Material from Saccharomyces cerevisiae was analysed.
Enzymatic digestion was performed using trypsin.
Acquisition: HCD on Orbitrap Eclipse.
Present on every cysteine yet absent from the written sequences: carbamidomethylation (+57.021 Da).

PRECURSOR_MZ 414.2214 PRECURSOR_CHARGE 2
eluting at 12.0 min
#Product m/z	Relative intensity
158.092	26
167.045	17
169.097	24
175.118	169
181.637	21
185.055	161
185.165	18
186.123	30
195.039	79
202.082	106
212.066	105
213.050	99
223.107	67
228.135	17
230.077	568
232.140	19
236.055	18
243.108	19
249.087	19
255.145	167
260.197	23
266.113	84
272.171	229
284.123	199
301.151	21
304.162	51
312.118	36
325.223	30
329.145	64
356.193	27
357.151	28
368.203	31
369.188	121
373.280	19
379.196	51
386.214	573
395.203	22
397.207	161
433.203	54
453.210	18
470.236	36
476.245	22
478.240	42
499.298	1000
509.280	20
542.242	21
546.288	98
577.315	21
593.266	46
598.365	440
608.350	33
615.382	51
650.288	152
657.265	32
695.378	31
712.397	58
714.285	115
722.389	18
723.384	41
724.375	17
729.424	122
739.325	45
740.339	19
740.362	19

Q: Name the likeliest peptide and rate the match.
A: DNVINPR [99%]

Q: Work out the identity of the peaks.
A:
158.092 → y1-NH3
175.118 → y1
202.082 → a2
212.066 → b2-H2O
213.050 → b2-NH3
228.135 → internal IN
230.077 → b2
255.145 → y2-NH3
272.171 → y2
301.151 → a3
312.118 → b3-NH3
329.145 → b3
368.203 → y3-H2O
369.188 → y3-NH3
386.214 → y3
499.298 → y4
598.365 → y5
695.378 → y6-NH3

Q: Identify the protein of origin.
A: GTP-binding protein GTR2 (GTR2, P53290), residues 260 to 266.

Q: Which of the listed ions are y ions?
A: y1, y2, y3, y4 and y5.

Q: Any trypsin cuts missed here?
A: It has none.